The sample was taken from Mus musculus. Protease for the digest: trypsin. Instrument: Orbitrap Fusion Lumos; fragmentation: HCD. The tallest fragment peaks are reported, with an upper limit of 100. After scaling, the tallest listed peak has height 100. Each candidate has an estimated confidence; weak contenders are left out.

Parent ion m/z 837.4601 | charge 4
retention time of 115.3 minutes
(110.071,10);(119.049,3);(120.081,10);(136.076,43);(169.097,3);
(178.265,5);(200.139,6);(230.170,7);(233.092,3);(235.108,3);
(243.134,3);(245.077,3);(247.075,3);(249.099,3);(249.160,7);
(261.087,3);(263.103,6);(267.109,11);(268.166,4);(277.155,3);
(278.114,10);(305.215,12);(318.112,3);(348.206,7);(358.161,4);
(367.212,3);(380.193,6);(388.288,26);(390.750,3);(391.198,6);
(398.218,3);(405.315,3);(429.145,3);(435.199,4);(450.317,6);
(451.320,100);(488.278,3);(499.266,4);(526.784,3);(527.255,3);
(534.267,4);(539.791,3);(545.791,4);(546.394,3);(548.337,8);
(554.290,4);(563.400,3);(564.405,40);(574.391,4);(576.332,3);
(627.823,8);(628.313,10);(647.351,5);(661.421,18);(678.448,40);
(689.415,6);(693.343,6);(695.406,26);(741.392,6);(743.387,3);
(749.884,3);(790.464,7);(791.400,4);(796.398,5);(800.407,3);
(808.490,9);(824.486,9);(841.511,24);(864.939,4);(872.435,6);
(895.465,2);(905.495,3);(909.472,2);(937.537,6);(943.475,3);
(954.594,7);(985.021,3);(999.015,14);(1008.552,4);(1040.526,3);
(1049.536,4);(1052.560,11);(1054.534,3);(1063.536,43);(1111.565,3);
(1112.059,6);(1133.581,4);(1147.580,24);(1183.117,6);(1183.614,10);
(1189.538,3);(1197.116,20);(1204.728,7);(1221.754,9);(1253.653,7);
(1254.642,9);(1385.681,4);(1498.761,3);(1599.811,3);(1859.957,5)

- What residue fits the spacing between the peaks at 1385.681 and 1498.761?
  Gap: 113.080 | Match: leucine or isoleucine (L/I) | Residue mass: 113.084

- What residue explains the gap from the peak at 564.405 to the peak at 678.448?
  A difference of 114.043 is observed; it matches asparagine (N), residue mass 114.043.

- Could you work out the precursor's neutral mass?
  Evaluating 4 × (m/z − 1.00728) gives 3345.811 Da.

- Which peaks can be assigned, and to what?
  y1 +K[TMTpro] at 451.32 | y2 +L at 564.41 | y3 +N at 678.45 | y4 +Y at 841.51 | y5 +L at 954.59 | y8 +PAV at 1221.75 | b2 +FD at 263.10 | b3 +K[TMTpro] at 695.41 | b3²⁺ at 348.21 | b4 +I at 808.49 | b5 +E at 937.54 | b6 +D at 1052.56 | b6²⁺ at 526.78 | b8 +MA at 1254.64 | b8²⁺ at 627.82 | b9 +M at 1385.68 | b9²⁺ at 693.34 | b10 +L at 1498.76 | b10²⁺ at 749.88 | b11 +T at 1599.81 | b11²⁺ at 800.41 | b13 +FL at 1859.96 | b14²⁺ +H at 999.02 | b15²⁺ +E at 1063.54 | b16²⁺ +P at 1112.06 | b17²⁺ +A at 1147.58 | b18²⁺ +V at 1197.12 | b19²⁺ +L at 1253.65 | y2-H2O at 546.39 | y3-NH3 at 661.42 | y4-NH3 at 824.49 | y8-NH3 at 1204.73 | b11-H2O²⁺ at 791.40 | b12-H2O²⁺ at 864.94 | b15-H2O²⁺ at 1054.53 | a2 at 235.11 | int PA at 169.10 | int IE at 243.13 | int ED at 245.08 | int DM at 247.08 | int HE-H2O at 249.10 | int LY-CO at 249.16 | int HE at 267.11 | int PAV at 268.17 | int LY at 277.16 | int YN at 278.11 | int DMA at 318.11 | int IED at 358.16 | int LHE at 380.19 | int LYN at 391.20 | int FLH at 398.22 | int HEPA at 435.20 | int TFLH at 499.27 | int DK[TMTpro] at 548.34 | int DK[TMTpro]IE at 790.46 | immonium H at 110.07 | immonium F at 120.08 | immonium Y at 136.08 | tag ion at 305.22

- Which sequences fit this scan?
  {"FDK[TMTpro]IEDMAMLTFLHEPAVLYNLK[TMTpro]": "99%"}

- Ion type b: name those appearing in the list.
  b2, b3, b4, b5, b6, b8, b9, b10, b11, b13, b14, b15, b16, b17, b18 and b19.